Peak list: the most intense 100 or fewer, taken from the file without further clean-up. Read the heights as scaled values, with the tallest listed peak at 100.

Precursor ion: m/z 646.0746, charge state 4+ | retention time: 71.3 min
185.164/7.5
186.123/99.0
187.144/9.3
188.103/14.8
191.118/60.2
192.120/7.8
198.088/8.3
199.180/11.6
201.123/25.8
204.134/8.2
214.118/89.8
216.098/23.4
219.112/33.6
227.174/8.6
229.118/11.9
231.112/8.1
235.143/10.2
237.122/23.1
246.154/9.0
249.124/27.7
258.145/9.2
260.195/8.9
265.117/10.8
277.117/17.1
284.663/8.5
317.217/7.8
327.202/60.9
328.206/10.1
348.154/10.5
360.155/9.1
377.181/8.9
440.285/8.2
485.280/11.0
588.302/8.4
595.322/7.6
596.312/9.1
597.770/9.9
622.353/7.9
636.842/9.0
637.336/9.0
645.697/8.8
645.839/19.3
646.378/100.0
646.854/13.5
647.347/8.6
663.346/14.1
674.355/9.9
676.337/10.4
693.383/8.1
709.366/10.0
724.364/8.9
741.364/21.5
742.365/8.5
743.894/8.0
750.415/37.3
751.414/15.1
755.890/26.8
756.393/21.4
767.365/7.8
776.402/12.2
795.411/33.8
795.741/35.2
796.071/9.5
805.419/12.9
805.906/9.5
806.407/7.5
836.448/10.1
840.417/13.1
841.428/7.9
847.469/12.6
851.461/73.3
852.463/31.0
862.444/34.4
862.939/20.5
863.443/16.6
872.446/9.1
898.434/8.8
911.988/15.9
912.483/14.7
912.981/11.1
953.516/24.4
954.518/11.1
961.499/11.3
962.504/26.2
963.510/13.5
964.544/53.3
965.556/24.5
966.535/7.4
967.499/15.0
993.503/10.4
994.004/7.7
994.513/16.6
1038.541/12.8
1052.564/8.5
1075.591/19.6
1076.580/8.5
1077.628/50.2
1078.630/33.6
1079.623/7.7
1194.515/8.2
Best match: AFEFTYVNVYGTHVLVSAAHEAR
Certainty: 0.99
Mods: none; Calculated mass: 2580.2761 Da; Bond coverage: 15 of 22; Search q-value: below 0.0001; Protein: dTDP-D-glucose 4,6-dehydratase (TGDS, O95455); Residues: 111-133; Order not shown by the fragments: A1-F2, F4-T5, G11-T12, S17-H20, A22-R23
Explained peaks: y2 (246.154) | y3++ (188.103) | y7 (741.364) | y8 (840.417) | y9 (953.516) | y10 (1052.564) | y11++ (595.322) | y13++ (674.355) | y14++ (755.890) | y15++ (805.419) | y16++ (862.444) | y17++ (911.988) | y18++ (993.503) | b2 (219.112) | b3 (348.154) | y12-H2O++ (636.842) | a2 (191.118) | int VSA (258.145) | int YVN (377.181) | a2 13C (192.120) | y7 13C (742.365) | y14++ 13C (756.393) | y16++ 13C (862.939) | y16++ 13C2 (863.443) | y17++ 13C (912.483) | y17++ 13C2 (912.981) | y9 13C (954.518) | y18++ 13C (994.004) | y18++ 13C2 (994.513)
Probably mixed in: NVLLTGATGFLGK, charge 2, m/z 645.87; its peaks: y2 (204.134) | b2 (214.118) | y3 (317.217) | b3 (327.202) | b4 (440.285) | y6 (622.353) | y8 (750.415) | y9 (851.461) | y10 (964.544) | y11 (1077.628)

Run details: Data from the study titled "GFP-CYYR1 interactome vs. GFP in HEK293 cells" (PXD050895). The sample was prepared from Homo sapiens. Sample details: strain: HEK293; material: cell lysate; extract: GFP-Trap affinity pull-down. Protein cleavage by trypsin. Fragment spectra were generated by HCD and measured on Q Exactive HF-X.